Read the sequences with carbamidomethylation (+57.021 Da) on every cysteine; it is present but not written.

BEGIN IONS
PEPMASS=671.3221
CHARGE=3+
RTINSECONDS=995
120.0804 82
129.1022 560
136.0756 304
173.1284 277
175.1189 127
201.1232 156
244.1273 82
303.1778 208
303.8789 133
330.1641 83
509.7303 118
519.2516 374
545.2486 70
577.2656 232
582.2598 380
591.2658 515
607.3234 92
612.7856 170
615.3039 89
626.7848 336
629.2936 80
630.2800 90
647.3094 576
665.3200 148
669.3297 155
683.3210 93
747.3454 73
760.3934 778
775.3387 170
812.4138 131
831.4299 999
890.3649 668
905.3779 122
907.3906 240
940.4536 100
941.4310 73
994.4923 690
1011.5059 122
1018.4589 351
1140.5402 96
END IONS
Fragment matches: 136.0756: imm(Y), 173.1284: a2, 175.1189: y1, 201.1232: b2, 244.1273: DK internal, 303.1778: y2, 509.7303: b8²⁺, 519.2516: y4, 582.2598: b9-H2O²⁺, 591.2658: b9²⁺, 615.3039: b5, 626.7848: b10²⁺, 629.2936: y5-H2O, 630.2800: y5-NH3, 647.3094: y5, 665.3200: precursor-H2O³⁺, 683.3210: b11²⁺, 747.3454: a6, 760.3934: y6, 775.3387: b6, 831.4299: y7, 890.3649: b7, 994.4923: y8, 1018.4589: b8
Best hit: ISREECDKYALQSQ[+0.9840]QR (probable); else ISREECDKYALQSQQ[+0.9840]R (unlikely)
The peaks do not settle the modification site.
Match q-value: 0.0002; Precursor neutral mass: 2010.944 Da

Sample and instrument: Organism of origin: Homo sapiens. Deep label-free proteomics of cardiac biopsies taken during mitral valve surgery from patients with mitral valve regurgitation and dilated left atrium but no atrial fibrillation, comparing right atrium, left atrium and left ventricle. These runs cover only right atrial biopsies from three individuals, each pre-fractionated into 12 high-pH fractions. Sample conditions: material: right atrium biopsy; clinical group: mitral valve regurgitation; fraction: 6. Protein digestion was performed with trypsin. Instrument and fragmentation method: Q Exactive, HCD.